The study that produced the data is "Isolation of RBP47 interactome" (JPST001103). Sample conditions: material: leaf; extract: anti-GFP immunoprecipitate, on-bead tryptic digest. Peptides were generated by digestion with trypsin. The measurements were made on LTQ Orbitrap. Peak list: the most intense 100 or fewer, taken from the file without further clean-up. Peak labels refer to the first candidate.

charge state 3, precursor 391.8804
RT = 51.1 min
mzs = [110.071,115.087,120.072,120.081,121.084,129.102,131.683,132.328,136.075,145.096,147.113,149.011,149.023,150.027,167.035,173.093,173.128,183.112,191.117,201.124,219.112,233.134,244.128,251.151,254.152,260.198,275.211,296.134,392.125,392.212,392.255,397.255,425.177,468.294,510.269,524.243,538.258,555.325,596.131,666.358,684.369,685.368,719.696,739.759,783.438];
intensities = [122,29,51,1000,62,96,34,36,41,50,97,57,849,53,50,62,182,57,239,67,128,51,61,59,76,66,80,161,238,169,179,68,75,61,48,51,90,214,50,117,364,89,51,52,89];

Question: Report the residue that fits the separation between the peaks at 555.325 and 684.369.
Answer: Gap of 129.044 observed, consistent with residue mass 129.043 for glutamate (E).

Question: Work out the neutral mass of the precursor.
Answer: Result 1172.619 Da; calc: (m/z − 1.00728) × 3.

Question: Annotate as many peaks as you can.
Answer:
110.071  imm. H
120.081  imm. F
121.084  imm. F 13C
129.102  y1-H2O
145.096  int. AT-CO
147.113  y1
173.093  int. AT
173.128  int. TV-CO
183.112  int. TV-H2O
191.117  a2
201.124  int. TV
219.112  b2
244.128  int. AAT
251.151  int. HL
260.198  y2
296.134  int. SAH
397.255  y3
425.177  int. ESAH
468.294  y4
555.325  y5
666.358  y6-H2O
684.369  y6
685.368  y6 13C
783.438  y7

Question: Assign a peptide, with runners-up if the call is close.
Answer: FAATVESAHLK (confidence 0.99)

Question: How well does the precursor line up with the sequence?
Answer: A theoretical m/z of 391.8803 puts the error at +0.3 ppm.

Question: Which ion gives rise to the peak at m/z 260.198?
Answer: Peak at m/z 260.198, assigned y2: the last 2 residues (LK), charge 1+.